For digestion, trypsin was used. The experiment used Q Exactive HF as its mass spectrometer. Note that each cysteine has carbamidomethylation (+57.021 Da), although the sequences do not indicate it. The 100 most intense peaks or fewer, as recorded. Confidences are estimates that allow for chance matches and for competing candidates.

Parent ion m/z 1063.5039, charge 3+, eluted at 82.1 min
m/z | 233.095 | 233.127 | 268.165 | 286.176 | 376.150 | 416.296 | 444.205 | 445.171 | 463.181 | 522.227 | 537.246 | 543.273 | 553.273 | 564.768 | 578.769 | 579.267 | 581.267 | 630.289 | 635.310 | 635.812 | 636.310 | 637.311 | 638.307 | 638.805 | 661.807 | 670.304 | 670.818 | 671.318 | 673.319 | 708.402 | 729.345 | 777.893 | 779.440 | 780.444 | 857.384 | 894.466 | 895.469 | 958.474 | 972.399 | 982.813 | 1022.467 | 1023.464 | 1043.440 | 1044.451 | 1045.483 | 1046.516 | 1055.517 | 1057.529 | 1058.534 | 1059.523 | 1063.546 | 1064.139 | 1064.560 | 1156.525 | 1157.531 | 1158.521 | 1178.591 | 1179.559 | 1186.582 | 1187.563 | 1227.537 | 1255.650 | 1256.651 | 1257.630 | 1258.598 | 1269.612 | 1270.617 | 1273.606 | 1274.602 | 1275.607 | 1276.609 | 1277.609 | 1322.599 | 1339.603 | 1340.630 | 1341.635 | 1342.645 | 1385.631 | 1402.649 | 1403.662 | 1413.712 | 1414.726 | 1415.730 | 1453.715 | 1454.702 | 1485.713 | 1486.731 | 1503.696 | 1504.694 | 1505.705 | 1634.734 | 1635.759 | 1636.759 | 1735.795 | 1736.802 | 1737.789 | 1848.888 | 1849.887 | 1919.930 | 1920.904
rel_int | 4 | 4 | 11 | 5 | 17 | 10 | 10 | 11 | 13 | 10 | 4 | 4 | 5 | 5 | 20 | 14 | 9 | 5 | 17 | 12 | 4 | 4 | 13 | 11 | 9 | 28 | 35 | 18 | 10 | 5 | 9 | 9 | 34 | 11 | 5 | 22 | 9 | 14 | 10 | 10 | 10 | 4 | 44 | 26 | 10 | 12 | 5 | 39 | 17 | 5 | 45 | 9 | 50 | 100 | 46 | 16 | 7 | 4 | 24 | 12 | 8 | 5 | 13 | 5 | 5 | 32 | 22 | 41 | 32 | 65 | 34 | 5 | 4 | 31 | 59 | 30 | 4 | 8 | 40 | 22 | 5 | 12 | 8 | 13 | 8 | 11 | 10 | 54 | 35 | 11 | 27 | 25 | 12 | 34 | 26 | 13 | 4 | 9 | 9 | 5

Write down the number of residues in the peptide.
28 residues long.

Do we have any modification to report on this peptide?
The answer is no.

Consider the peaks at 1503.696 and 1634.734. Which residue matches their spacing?
A residue mass of 131.040, that of methionine (M), matches the observed gap of 131.038.

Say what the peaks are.
y3 +LKR (416.296) | y5 +YE (708.402) | y6 +A (779.440) | y7 +D (894.466) | y8 +Y (1057.529) | y9 +E (1186.582) | y10 +S (1273.606) | y11 +E (1402.649) | y12 +T (1503.696) | y13 +M (1634.734) | y14 +T (1735.795) | y15 +L (1848.888) | y16 +A (1919.930) | b5 (444.205) | b6 +H (581.267) | b8 +FE (857.384) | b9 +D (972.399) | b10 +A (1043.440) | b10(2+) (522.227) | b11 +I (1156.525) | b11(2+) (578.769) | b12 +I (1269.612) | b12(2+) (635.310) | b13 +A (1340.630) | b13(2+) (670.818) | b14 +L (1453.715) | b15(2+) +T (777.893) | b18(2+) +MTE (958.474) | b24(2+) (1322.599) | y11-NH3 (1385.631) | y12-H2O (1485.713) | a6 (553.273) | int TM (233.095) | int ALT-H2O (268.165) | int ALT (286.176) | int FEDA (463.181) | b11(2+) 13C (579.267) | b12(2+) 13C (635.812) | b12(2+) 13C2 (636.310) | b13(2+) 13C (671.318) | y6 13C (780.444) | y7 13C (895.469) | b10 13C (1044.451) | y8 13C (1058.534) | b11 13C (1157.531) | b12 13C (1270.617) | y10 13C (1274.602) | b13 13C (1341.635) | b13 13C2 (1342.645) | y11 13C (1403.662) | y12 13C (1504.694) | y12 13C2 (1505.705) | y14 13C (1736.802) | y15 13C (1849.887)

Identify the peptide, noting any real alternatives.
SELGGHFEDAIIALTMTESEYDAYELKR [near certain]

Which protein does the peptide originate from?
Annexin (DPMN_025094, A0A9D4LQG7), residues 314 to 341.

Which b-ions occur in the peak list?
b5, b6, b8, b9, b10, b11, b12, b13, b14, b15, b18 and b24.

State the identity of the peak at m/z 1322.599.
Ion b24(2+) is the peak at m/z 1322.599: the first 24 residues (SELGGHFEDAIIALTMTESEYDAY), charge 2+.